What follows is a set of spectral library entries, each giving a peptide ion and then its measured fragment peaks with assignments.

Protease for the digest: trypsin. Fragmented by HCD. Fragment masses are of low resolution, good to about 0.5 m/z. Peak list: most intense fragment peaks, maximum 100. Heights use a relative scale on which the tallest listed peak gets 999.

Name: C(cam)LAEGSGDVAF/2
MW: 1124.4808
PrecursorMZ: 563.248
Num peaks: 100
110.00 34
120.05 866 Imm-F
120.38 56
121.01 52
127.17 29
129.14 48
132.93 77
143.02 41
149.00 43
155.07 35
166.06 999 y1+
167.05 179
168.00 30
173.02 68
175.09 67
178.08 29
187.08 48
191.07 82
195.05 28
201.13 46
209.98 35
212.08 36
213.00 48
226.07 36
227.07 34
227.96 33
230.07 34
237.07 237 y2+
238.17 33
242.15 37
246.09 333 a2+
254.00 39
258.09 44
260.01 44
264.07 32
270.03 43
272.10 36
274.06 289 b2+
278.08 33
282.11 74
290.07 99
291.16 73
300.10 51
307.17 52
317.20 95 a3+
328.06 63
329.20 40
341.17 29
344.77 32
345.14 420 b3+
345.59 34
346.13 68
348.12 31
365.08 69
367.17 35
381.00 32
383.08 50
386.51 36
388.01 49
399.15 57
410.07 47
416.07 37
418.10 40
428.14 139
440.07 32
446.12 181 a4+
454.04 39
456.21 78 b4-H2O+
461.21 28
463.10 38
474.07 189 b4+
474.46 58
482.19 43
485.03 28
487.21 49
499.14 82
500.17 37
503.25 58
517.05 164
527.09 49
531.12 47 b5+
532.38 33
599.27 52
600.26 35
617.16 47
618.20 61 b6+
619.15 29 b6+ isotope
630.28 70
657.28 34 b7-H2O+
697.39 29
713.28 112
714.24 105
715.18 89
729.46 28
772.28 41 b8-H2O+
773.18 36
790.29 241 b8+
790.90 34
859.27 61
860.16 33
P(correct): 99%